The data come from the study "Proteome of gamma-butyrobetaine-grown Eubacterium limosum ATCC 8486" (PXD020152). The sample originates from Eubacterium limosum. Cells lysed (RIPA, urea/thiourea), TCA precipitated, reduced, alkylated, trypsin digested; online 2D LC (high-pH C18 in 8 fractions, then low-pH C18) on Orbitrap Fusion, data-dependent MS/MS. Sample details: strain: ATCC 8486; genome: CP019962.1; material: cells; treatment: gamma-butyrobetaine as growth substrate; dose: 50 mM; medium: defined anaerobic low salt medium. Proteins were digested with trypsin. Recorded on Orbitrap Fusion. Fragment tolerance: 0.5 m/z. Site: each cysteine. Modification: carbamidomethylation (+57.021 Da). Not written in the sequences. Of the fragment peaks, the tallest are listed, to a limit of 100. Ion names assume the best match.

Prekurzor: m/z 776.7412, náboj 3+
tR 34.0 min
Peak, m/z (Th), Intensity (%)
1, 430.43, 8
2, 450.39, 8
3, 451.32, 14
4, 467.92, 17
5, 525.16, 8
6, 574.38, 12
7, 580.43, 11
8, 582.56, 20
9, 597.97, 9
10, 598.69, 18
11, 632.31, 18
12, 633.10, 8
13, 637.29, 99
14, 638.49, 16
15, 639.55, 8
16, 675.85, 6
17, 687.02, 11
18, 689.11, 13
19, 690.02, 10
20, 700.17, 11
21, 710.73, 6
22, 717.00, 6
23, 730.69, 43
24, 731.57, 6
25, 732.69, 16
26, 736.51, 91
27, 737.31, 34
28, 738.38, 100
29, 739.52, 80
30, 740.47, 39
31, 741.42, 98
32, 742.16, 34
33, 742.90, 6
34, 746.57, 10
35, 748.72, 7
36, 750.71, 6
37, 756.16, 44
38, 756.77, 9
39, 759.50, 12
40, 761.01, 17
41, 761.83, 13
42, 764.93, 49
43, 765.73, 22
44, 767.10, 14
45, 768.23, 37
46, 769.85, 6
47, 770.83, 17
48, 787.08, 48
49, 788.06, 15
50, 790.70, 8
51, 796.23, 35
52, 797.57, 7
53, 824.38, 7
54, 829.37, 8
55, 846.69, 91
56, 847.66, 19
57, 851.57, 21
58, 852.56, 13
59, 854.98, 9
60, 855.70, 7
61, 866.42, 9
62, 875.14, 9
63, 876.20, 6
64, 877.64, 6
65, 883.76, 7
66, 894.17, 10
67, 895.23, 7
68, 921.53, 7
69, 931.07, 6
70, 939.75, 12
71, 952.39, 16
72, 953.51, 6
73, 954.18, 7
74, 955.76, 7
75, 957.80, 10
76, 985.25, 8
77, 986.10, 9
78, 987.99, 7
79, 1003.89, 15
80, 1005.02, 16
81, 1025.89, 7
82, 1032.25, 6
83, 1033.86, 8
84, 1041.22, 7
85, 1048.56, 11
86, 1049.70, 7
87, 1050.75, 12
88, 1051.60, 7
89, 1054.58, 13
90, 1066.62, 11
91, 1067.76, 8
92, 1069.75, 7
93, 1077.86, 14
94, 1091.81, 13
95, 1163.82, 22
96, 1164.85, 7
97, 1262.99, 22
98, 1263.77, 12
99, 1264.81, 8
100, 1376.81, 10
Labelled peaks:
451.32,y3+
580.43,y4+
637.29,y5+
738.38,y6+
851.57,y7+
1066.62,y9+
761.01,y13++
894.17,y15++
921.53,b8+
1163.82,b10+
582.56,b10++
1262.99,b11+
632.31,b11++
1376.81,b12+
689.11,b12++
796.23,b14++
846.69,b15++
875.14,b16++
939.75,b17++
1077.86,b19++
1048.56,y9-H2O+
730.69,b13-H2O++
787.08,b14-H2O++
638.49,y5+ iso1
852.56,y7+ iso1
1049.70,y9-H2O+ iso1
1067.76,y9+ iso1
1164.85,b10+ iso1
Best candidate: LVEISEHLLEVNTITGEEFR [99%]
PTMs: none
Calculated monoisotopic mass: 2327.2009 Da
Mass error: +0.4 ppm
Explained intensity: 39%
Backbone bonds with an ion: 12 of 19
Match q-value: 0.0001
Protein match: ATP-dependent zinc metalloprotease FtsH (ftsH, A0AAC9QTL7)
Residues: 582-601
Order taken from the database: L1-S5, E6-H7, L9-E10, E18-F19